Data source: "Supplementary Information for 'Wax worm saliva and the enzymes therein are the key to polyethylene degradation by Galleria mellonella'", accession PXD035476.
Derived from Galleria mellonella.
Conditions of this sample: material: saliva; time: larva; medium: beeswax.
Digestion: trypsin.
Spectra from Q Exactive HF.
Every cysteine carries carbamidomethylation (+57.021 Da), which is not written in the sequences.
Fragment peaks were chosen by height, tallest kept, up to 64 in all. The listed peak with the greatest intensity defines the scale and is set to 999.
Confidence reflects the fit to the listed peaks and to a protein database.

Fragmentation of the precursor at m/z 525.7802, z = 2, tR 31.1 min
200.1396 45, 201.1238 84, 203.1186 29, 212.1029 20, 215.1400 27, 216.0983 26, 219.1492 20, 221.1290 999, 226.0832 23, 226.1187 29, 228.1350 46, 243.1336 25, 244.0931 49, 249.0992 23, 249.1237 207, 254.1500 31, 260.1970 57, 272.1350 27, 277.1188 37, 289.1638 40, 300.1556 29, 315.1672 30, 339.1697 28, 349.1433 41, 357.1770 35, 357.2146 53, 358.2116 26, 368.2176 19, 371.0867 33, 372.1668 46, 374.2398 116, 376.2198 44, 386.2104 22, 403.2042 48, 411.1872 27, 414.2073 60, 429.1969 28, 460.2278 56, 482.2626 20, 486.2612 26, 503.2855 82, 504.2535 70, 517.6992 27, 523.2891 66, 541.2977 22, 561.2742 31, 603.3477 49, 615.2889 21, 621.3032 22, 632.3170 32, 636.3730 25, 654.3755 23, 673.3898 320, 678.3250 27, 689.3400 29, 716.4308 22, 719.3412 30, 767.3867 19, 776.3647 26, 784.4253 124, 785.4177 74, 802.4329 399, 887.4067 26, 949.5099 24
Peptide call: TFEGLENLK (prob. 99%)
PTMs: none; Calculated monoisotopic mass: 1049.5393 Da; Error: +6.2 ppm; Share of listed intensity explained: 69%; Bond coverage: 6 of 8; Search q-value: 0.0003; Source protein: LOW QUALITY PROTEIN: connectin-like (LOC113523236, A0ABM3MDU7); Protein positions: 300-308
Marked peaks:
internal NL-CO	200.1396
internal LE-CO	215.1400
internal EN-CO	216.0983
a2	221.1290
internal EN-H2O	226.0832
internal NL	228.1350
internal LE	243.1336
internal EN	244.0931
b2	249.1237
y2	260.1970
internal FE	277.1188
internal EGL	300.1556
internal LEN-H2O	339.1697
internal LEN	357.1770
y3-NH3	357.2146
y3	374.2398
internal EGLE	429.1969
y4-NH3	486.2612
y4	503.2855
y6	673.3898
y7-H2O	784.4253
y7-NH3	785.4177
y7	802.4329
b8-NH3	887.4067
y8	949.5099